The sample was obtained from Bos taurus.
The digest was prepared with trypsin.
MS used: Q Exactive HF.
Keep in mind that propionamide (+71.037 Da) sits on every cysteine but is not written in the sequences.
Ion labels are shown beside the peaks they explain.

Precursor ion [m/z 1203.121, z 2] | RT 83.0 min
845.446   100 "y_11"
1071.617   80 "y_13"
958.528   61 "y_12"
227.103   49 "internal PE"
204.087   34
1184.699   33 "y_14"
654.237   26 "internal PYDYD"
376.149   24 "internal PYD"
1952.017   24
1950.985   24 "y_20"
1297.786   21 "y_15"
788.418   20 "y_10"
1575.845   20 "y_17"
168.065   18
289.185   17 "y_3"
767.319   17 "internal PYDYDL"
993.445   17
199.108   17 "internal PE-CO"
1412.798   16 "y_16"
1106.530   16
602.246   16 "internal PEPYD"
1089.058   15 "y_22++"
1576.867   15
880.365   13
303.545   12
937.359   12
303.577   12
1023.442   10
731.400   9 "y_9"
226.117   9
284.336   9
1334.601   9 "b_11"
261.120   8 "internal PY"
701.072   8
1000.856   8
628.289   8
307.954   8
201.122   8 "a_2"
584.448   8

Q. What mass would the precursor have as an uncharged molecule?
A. Evaluating 2 × (m/z − 1.00728) gives 2404.227 Da.

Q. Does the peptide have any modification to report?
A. The answer is no.

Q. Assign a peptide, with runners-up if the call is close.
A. DLPEPYDYDLIIIGGGSGGLAAAK
Match confidence: 99%

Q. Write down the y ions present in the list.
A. y3, y9, y10, y11, y12, y13, y14, y15, y16, y17, y20 and y22.

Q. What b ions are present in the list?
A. b11.

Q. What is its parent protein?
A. Thioredoxin reductase 1, cytoplasmic (TXNRD1, O62768), residues 6 to 29.

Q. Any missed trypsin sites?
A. No, none.